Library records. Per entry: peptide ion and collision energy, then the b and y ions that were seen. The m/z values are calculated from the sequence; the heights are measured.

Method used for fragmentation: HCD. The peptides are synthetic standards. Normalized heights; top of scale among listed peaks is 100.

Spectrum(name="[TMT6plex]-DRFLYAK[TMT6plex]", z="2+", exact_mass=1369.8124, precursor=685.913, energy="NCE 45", mz=[345.197, 376.276, 447.313, 501.298, 513.819, 610.376, 648.367, 723.460, 870.529, 924.514, 995.551], rel=[82, 100, 44, 36, 13, 41, 8, 23, 36, 13, 17], ion=["b1", "y1", "y2", "b2", "y6++", "y3", "b3", "y4", "y5", "b5", "b6"])

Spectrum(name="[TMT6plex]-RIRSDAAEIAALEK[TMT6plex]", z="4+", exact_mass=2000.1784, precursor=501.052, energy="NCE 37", mz=[286.510, 309.705, 333.868, 376.276, 376.882, 386.271, 414.577, 429.261, 438.256, 461.935, 464.780, 500.298, 501.805, 505.318, 564.820, 618.402, 621.362, 656.880, 689.440, 692.399, 748.941, 760.477], rel=[1, 4, 2, 59, 19, 1, 8, 14, 8, 2, 2, 7, 4, 88, 100, 24, 45, 71, 11, 44, 2, 2], ion=["b5+++", "y3++", "b7+++", "y1", "b8+++", "b1", "b9+++", "b5++", "b10+++", "b11+++", "b6++", "b7++", "y7++", "y2", "b8++", "y3", "b9++", "b10++", "y4", "b11++", "b12++", "y5"])

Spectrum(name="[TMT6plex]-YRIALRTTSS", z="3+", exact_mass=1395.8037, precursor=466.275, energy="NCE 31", mz=[106.050, 193.082, 275.171, 331.713, 367.232, 551.278, 664.362, 735.400, 848.484], rel=[78, 44, 100, 11, 17, 11, 33, 33, 28], ion=["y1", "y2", "b2++", "b3++", "b4++", "y5", "y6", "y7", "y8"])

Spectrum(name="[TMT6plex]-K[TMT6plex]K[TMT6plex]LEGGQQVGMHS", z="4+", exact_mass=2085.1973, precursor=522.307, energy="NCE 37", mz=[106.050, 243.109, 294.218, 315.567, 353.262, 396.276, 415.283, 431.171, 434.290, 476.976, 519.662, 552.685, 571.692, 593.910, 615.373, 622.421, 650.931, 714.961, 778.990, 828.524, 857.035], rel=[9, 37, 3, 4, 3, 9, 4, 6, 9, 29, 100, 17, 55, 5, 9, 4, 8, 38, 47, 7, 29], ion=["y1", "y2", "b1++", "b2+++", "b3+++", "b4+++", "b5+++", "y4", "b6+++", "b7+++", "b8+++", "b9+++", "b10+++", "b4++", "b11+++", "b5++", "b6++", "b7++", "b8++", "b9++", "b10++"])

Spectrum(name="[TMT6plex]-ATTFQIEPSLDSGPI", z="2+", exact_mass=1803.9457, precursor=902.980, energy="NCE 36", mz=[229.155, 286.176, 301.207, 373.208, 402.255, 488.235, 503.303, 601.319, 650.371, 778.430, 785.404, 891.514, 1020.556, 1117.609, 1204.641, 1317.725, 1432.752], rel=[100, 17, 13, 3, 8, 2, 18, 1, 20, 65, 9, 32, 48, 1, 3, 1, 2], ion=["y2", "y3", "b1", "y4", "b2", "y5", "b3", "y6", "b4", "b5", "y8", "b6", "b7", "b8", "b9", "b10", "b11"])

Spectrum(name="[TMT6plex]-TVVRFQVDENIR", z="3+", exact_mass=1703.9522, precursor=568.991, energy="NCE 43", mz=[175.119, 288.203, 331.218, 343.232, 402.246, 416.766, 430.286, 480.795, 529.355, 530.329, 531.289, 587.843, 646.315, 652.364, 687.878, 709.385, 745.384, 765.927, 832.524, 873.442, 1020.511, 1174.678, 1303.721], rel=[100, 13, 32, 17, 30, 4, 80, 17, 38, 10, 76, 98, 36, 38, 8, 39, 28, 6, 2, 14, 23, 2, 2], ion=["y1", "y2", "b1", "b4++", "y3", "b5++", "b2", "b6++", "b3", "b7++", "y4", "b8++", "y5", "b9++", "y11++", "b10++", "y6", "b11++", "b5", "y7", "y8", "b8", "b9"])

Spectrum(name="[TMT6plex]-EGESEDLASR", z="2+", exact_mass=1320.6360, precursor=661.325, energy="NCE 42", mz=[175.119, 262.151, 333.188, 359.213, 416.234, 446.272, 545.277, 561.299, 632.309, 690.342, 761.352, 777.374, 876.378, 906.416, 963.438, 989.462, 1060.500], rel=[51, 10, 11, 23, 7, 100, 26, 14, 13, 2, 12, 13, 82, 2, 16, 11, 5], ion=["y1", "y2", "y3", "b1", "b2", "y4", "b3", "y5", "b4", "y6", "b5", "y7", "b6", "y8", "y9", "b7", "b8"])

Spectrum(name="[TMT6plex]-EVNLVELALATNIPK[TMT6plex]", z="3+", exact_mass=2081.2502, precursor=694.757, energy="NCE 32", mz=[237.168, 376.276, 473.328, 572.324, 586.413, 685.408, 700.456, 784.477, 801.503, 872.540, 913.519, 985.624, 1026.603, 1097.640, 1210.724, 1281.762], rel=[2, 9, 100, 3, 10, 11, 11, 14, 17, 9, 37, 3, 8, 16, 4, 2], ion=["y2++", "y1", "y2", "b3", "y3", "b4", "y4", "b5", "y5", "y6", "b6", "y7", "b7", "b8", "b9", "b10"])

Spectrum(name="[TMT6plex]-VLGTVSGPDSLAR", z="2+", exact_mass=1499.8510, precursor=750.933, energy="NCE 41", mz=[175.119, 246.156, 329.239, 359.240, 442.323, 446.272, 499.344, 561.299, 600.392, 658.352, 699.460, 715.373, 786.492, 802.405, 843.514, 901.474, 1002.521, 1055.593, 1059.543, 1142.625, 1172.627, 1255.710], rel=[52, 7, 69, 6, 24, 100, 19, 1, 39, 6, 25, 10, 20, 14, 16, 9, 7, 11, 26, 6, 34, 1], ion=["y1", "y2", "b1", "y3", "b2", "y4", "b3", "y5", "b4", "y6", "b5", "y7", "b6", "y8", "b7", "y9", "y10", "b9", "y11", "b10", "y12", "b11"])

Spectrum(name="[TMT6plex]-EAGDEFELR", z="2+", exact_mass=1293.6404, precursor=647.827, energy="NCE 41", mz=[175.119, 288.203, 359.213, 417.246, 430.250, 487.271, 564.314, 602.298, 693.357, 731.341, 808.384, 865.405, 878.409, 936.442, 1007.452], rel=[99, 100, 41, 6, 14, 13, 25, 95, 52, 90, 3, 7, 30, 25, 22], ion=["y1", "y2", "b1", "y3", "b2", "b3", "y4", "b4", "y5", "b5", "y6", "y7", "b6", "y8", "b7"])